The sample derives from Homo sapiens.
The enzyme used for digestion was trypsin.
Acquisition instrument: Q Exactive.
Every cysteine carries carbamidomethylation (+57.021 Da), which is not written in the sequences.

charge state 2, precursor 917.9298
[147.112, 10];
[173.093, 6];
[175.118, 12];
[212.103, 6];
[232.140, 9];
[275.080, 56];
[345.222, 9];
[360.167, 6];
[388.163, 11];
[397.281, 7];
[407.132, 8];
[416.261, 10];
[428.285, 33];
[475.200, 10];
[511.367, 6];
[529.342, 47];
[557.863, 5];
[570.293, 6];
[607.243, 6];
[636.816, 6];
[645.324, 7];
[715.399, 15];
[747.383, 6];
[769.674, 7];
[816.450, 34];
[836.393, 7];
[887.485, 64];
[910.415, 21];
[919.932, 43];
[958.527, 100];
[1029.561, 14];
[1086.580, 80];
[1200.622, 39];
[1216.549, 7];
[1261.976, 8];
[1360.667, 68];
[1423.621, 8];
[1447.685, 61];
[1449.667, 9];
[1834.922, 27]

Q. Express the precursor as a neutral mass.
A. Multiplying (m/z − 1.00728) by 2 gives a neutral mass of 1833.845 Da.

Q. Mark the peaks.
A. 173.093: int(AT) | 175.118: y1 | 232.140: y2 | 275.080: b3 | 345.222: y3 | 360.167: a4 | 388.163: b4 | 416.261: y4 | 475.200: b5 | 529.342: y5 | 715.399: y7 | 816.450: y8 | 887.485: y9 | 958.527: y10 | 1029.561: y11 | 1086.580: y12 | 1200.622: y13 | 1360.667: y14 | 1447.685: y15

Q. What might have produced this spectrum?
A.
1) CGGLSCNGAAATADLALGR (0.99)

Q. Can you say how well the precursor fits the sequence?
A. Theoretical m/z 917.9304; mass error -0.6 ppm.

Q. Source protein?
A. Laminin subunit beta-2 (LAMB2, P55268), residues 1437 to 1455.

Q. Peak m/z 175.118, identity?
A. That peak, m/z 175.118, is y1: the last residue (R), charge 1+.

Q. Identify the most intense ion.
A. The identity of the m/z 958.527 peak is y10: the last 10 residues (AATADLALGR), charge 1+.